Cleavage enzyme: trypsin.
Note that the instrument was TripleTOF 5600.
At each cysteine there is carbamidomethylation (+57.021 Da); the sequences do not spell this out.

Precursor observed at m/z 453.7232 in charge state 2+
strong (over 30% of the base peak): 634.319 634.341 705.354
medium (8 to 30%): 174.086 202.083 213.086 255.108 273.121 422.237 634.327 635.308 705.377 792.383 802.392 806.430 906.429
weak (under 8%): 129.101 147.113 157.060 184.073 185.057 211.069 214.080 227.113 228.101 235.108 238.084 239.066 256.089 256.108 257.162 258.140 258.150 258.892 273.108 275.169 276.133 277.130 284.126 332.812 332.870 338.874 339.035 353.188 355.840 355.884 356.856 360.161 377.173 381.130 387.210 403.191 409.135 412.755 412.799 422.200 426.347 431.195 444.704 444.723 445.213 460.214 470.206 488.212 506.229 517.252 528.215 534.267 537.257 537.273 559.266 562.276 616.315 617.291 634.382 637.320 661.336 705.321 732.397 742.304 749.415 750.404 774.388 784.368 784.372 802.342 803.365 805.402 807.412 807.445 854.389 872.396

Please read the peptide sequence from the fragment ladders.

Precursor record: m/z 453.7232 | charge 2+ | neutral mass 905.432 Da.

Here is the y series, read from the C-terminus and starting from water plus a proton (19.018):
y1 147.113: +128.095 = K
y2 275.169: +128.056 = Q
y3 422.237: +147.068 = F
y4 537.273: +115.036 = D
y5 634.319: +97.046 = P
y6 705.354: +71.035 = A
y7 792.383: +87.029 = S
From the final y ion to the whole peptide (MH+): 114.06 = N

b series, N-terminal end first, starting from the mass of a proton (1.007):
b2 202.083: +201.076 = tentatively N + S, order unknown
b3 273.121: +71.038 = A

NSAPDFQK is the matched peptide, and its calculated mass is 905.424 Da.

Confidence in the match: 99%
Interpreted peaks: 147.113 y1; 275.169 y2; 422.237 y3; 537.273 y4; 634.319 y5; 705.354 y6; 353.188 y6^2; 792.383 y7; 202.083 b2; 273.121 b3; 129.101 y1-H2O; 257.162 y2-H2O; 258.140 y2-NH3; 616.315 y5-H2O; 617.291 y5-NH3; 774.388 y7-H2O; 184.073 b2-H2O; 185.057 b2-NH3; 255.108 b3-H2O; 256.089 b3-NH3; 742.304 b7-H2O; 174.086 a2; 444.723 parent-H2O^2; 445.213 parent-NH3^2; 906.429 parent; 213.086 int PD; 276.133 int FQ; 284.126 int APD; 431.195 int APDF; 488.212 int PDFQ